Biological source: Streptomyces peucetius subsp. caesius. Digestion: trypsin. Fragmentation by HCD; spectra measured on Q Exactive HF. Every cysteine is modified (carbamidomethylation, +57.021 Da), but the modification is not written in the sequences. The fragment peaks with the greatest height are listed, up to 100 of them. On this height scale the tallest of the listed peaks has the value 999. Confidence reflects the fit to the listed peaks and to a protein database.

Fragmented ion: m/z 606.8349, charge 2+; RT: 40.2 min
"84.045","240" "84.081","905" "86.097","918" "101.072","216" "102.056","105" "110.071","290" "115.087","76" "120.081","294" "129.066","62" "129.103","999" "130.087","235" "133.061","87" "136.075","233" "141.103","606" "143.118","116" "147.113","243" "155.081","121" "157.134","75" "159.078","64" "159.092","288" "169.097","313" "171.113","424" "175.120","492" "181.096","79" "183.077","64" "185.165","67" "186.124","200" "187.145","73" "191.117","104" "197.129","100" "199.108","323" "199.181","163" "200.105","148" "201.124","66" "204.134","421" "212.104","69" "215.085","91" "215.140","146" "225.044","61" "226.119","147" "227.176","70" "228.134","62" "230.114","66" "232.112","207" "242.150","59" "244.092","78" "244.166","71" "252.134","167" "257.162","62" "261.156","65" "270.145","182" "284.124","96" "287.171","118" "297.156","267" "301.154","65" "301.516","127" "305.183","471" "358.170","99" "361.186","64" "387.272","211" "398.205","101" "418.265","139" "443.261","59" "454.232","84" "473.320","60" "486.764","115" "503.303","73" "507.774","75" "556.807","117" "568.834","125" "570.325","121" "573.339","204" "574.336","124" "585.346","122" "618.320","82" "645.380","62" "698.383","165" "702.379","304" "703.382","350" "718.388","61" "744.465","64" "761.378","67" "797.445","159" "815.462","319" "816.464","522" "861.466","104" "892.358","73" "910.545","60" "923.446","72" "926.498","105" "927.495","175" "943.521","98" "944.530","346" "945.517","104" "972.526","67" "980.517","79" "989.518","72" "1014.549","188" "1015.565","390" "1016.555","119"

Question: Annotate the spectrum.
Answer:
  84.045 immonium E-H2O
  86.097 immonium L/I
  101.072 immonium Q
  102.056 immonium E
  171.113 a_2
  175.120 y_1
  181.096 b_2-H2O
  199.108 b_2
  242.150 a_3
  252.134 b_3-H2O
  257.162 y_2-NH3
  270.145 b_3
  287.171 y_5²⁺
  297.156 internal-PAQ
  387.272 y_3
  398.205 b_4
  573.339 y_5
  702.379 y_6
  797.445 y_7-H2O
  815.462 y_7
  926.498 y_8-NH3
  943.521 y_8
  1014.549 y_9

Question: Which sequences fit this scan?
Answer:
1. TPAQIEADIVR | near certain